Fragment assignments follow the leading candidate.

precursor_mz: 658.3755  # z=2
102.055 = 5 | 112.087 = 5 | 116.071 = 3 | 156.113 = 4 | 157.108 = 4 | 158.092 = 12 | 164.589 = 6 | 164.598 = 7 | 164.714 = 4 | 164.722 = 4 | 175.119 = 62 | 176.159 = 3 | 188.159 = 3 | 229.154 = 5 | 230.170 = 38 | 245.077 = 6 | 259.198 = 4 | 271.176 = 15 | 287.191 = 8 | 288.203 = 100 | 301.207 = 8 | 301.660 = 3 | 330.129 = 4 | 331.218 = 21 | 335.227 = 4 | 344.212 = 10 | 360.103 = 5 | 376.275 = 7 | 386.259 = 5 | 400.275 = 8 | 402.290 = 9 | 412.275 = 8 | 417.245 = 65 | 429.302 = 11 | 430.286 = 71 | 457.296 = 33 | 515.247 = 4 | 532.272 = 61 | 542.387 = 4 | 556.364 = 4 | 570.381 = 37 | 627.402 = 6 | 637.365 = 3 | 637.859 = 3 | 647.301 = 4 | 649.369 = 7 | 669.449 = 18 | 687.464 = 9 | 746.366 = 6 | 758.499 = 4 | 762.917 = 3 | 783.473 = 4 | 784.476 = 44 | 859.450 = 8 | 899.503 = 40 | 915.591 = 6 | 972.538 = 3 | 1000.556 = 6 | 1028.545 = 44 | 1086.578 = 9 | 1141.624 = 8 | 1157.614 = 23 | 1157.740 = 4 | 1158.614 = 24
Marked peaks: 175.119 y1 +R, 288.203 y2 +L, 417.245 y3 +E, 532.272 y4 +D, 647.301 y5 +D, 746.366 y6 +V, 859.450 y7 +I, 972.538 y8 +I, 287.191 b1 +[TMT6plex]-G, 344.212 b2 +G, 457.296 b3 +I, 570.381 b4 +I, 669.449 b5 +V, 784.476 b6 +D, 899.503 b7 +D, 1028.545 b8 +E, 1141.624 b9 +L, 157.108 y1-H2O, 158.092 y1-NH3, 271.176 y2-NH3, 515.247 y4-NH3, 259.198 a1, 429.302 a3, 542.387 a4, 1000.556 a8, 649.369 parent-H2O++, 245.077 DE internal, 330.129 VDD internal, 360.103 DDE internal, 102.055 imm. E, 112.087 imm. R-NH3, 230.170 cleaved tag
Best match: [TMT6plex]-GGIIVDDELR
Confidence: confident, 99%
Modifications: a TMT 6/10/11-plex tag on the N-terminus; Molecular formula: C54[13C]4H99N14[15N]O19; Share of listed intensity explained: 70%; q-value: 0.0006; Residues whose order the peaks leave open: none
Likely co-fragmented peptide: [TMT6plex]-AVGVAPTLK[TMT6plex] (2+, m/z 657.43): 376.275 y1, 400.275 b2, 556.364 b4, 627.402 b5, 687.464 y4, 758.499 y5

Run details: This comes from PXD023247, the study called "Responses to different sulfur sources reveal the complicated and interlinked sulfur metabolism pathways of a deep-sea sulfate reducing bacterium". The origin of the sample is Oceanidesulfovibrio marinus. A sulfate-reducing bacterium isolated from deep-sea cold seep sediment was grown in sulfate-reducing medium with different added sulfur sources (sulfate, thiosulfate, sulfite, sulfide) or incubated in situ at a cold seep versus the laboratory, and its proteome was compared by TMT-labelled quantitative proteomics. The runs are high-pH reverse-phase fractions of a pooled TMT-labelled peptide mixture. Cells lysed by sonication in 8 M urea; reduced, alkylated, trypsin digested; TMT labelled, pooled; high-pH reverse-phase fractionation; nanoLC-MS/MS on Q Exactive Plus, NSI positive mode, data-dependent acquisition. Conditions of this sample: run type: fraction series; strain: CS1; material: cells. Protein cleavage by trypsin. The instrument in this experiment was Q Exactive Plus; ions were fragmented by HCD.